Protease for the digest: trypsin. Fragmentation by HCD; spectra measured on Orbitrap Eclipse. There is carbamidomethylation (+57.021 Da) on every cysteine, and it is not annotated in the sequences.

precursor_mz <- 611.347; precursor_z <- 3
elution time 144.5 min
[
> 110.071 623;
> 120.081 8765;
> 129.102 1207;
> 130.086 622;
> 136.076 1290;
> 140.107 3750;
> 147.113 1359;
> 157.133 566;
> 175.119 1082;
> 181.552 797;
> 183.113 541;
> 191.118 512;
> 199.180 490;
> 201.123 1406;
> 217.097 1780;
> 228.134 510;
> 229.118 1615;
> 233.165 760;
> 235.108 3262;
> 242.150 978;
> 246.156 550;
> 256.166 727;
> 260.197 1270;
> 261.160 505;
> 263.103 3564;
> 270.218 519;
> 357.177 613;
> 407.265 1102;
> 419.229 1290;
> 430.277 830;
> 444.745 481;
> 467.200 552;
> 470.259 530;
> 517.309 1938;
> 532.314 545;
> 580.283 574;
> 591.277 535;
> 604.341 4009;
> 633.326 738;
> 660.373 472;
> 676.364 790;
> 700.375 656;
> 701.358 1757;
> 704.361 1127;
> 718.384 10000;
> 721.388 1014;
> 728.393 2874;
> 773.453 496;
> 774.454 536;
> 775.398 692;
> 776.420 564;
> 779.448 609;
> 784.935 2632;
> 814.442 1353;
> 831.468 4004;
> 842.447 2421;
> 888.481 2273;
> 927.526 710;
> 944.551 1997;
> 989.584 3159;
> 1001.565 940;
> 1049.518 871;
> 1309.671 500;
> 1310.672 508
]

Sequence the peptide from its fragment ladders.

Neutral precursor mass: 1831.019 Da, from m/z 611.347 at charge 3+.

Beginning at water plus a proton (19.018), read the y ions from the C-terminus:
y1 175.119: +156.101 = R
y2 246.156: +71.037 = A
y? 430.277: +184.121 = possibly A + L/I
y? 517.309: +87.032 = S
y? 604.341: +87.032 = S
y? 718.384: +114.043 = N
y? 831.468: +113.084 = L/I
y? 944.551: +113.083 = L/I
Last y -> MH+ (whole peptide): 887.48 = an unresolved gap

b ions, from the N-terminus, starting at a proton (1.007):
b2 229.118: +228.111 = possibly D + L/I, or E + V, or M + P
b4 470.259: +241.141 = possibly L/I + Q
b5 633.326: +163.067 = Y
b6 704.361: +71.035 = A
b? 888.481: +184.120 = possibly A + L/I
b? 1001.565: +113.084 = L/I

What the steps support is [228.111 Da][241.141 Da]YA[184.120 Da]LLNSS[184.121 Da]AR; they leave the rest open. Each L may be isoleucine.

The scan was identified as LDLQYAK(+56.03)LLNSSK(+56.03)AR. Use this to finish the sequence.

LD accounts for the 228.111 gap (calc. 228.111).
LQ accounts for the 241.141 gap (calc. 241.143).
K(+56.03) accounts for the 184.120 gap (calc. 184.121).
K(+56.03) accounts for the 184.121 gap (calc. 184.121).
Its calculated mass is 1831.020 Da, and the precursor gives 1831.019.

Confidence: probable, 90%
Peak identities:
136.08: Y immonium
175.12: y1
201.12: a2
228.13: internal LN
229.12: b2
235.11: internal YA
242.15: internal LQ
246.16: y2
256.17: internal AK(+56.03)
357.18: internal DLQ
419.23: internal YAK(+56.03)
430.28: y3
444.75: b7++
470.26: b4
517.31: y4
532.31: internal YAK(+56.03)L
604.34: y5
633.33: b5
676.36: a6
700.38: y6-H2O
701.36: y6-NH3
704.36: b6
718.38: y6
784.94: b13-H2O++
814.44: y7-NH3
831.47: y7
888.48: b7
927.53: y8-NH3
944.55: y8
1001.57: b8